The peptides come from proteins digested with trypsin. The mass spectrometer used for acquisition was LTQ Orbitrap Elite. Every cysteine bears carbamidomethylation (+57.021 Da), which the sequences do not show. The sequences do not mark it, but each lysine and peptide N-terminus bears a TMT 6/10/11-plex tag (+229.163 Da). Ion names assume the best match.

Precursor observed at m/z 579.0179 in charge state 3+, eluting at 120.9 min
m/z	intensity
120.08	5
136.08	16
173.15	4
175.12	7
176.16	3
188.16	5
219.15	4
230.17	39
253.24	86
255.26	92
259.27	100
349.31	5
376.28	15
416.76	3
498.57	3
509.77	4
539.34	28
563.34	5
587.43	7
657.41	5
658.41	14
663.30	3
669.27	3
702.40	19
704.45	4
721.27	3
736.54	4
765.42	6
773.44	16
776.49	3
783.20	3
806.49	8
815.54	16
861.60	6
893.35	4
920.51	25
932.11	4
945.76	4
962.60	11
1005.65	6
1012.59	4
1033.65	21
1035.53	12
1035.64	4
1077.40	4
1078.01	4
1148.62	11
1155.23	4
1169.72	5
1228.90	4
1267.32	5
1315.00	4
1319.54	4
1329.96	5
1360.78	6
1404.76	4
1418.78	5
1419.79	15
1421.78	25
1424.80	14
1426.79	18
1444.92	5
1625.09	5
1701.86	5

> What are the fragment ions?
120.08: immonium F | 136.08: immonium Y | 230.17: intact tag | 376.28: y1 | 563.34: b5(2+) | 587.43: b1 | 773.44: y4 | 815.54: b3 | 920.51: y5 | 962.60: b4 | 1035.53: y6 | 1148.62: y7

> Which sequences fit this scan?
KLDFYFSK
ID confidence: 99%

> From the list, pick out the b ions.
b1, b3, b4 and b5.